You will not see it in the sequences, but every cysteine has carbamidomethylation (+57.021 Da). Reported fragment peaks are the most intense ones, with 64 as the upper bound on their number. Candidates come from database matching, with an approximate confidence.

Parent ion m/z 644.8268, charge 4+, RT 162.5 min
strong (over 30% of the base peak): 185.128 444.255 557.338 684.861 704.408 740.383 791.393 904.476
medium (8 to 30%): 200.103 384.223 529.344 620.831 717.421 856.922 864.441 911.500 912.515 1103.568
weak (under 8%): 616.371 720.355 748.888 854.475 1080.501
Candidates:
* RSSIIFCSEQGASELGHTASVLAR, probable
Modified residues: only the fixed ones; Chemical formula: C108H178N34O37S; Calculated mass: 2575.2813 Da; Precursor mass error: -1.2 ppm; Intensity explained: 73%; Cleavages seen: 11 of 23; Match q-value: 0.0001; From protein: Histidinol dehydrogenase (hisD, P59400); Species: Pseudomonas putida; Order not shown by the fragments: R1-I4, S8-E9, G11-A12, S13-L15, A19-R24
Ion assignments: 557.338: b(5); 684.861: y(14)++; 704.408: b(6); 740.383: y(15)-NH3++; 185.128: internal-LA; 444.255: b(4); 911.500: y(9); 717.421: y(7); 856.922: y(17)++; 864.441: b(7); 620.831: y(12)++; 529.344: a(5); 616.371: y(6); 748.888: y(15)++; 1080.501: b(9); 854.475: y(8)

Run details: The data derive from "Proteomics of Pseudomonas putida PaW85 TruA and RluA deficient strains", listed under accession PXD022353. The sample originates from Pseudomonas putida KT2440. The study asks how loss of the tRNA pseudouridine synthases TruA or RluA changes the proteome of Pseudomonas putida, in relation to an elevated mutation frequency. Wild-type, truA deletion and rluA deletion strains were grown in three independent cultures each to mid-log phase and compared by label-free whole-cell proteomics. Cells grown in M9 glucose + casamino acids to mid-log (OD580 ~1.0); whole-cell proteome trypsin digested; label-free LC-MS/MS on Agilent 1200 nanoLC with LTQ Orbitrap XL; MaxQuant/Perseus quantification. Recorded for this sample: strain: PaW85 (KT2440 isogenic); material: whole cells; genotype: truA deletion; medium: M9 glucose + casamino acids; time: mid-log phase. Digestion protease: trypsin. Spectrometer: LTQ Orbitrap XL.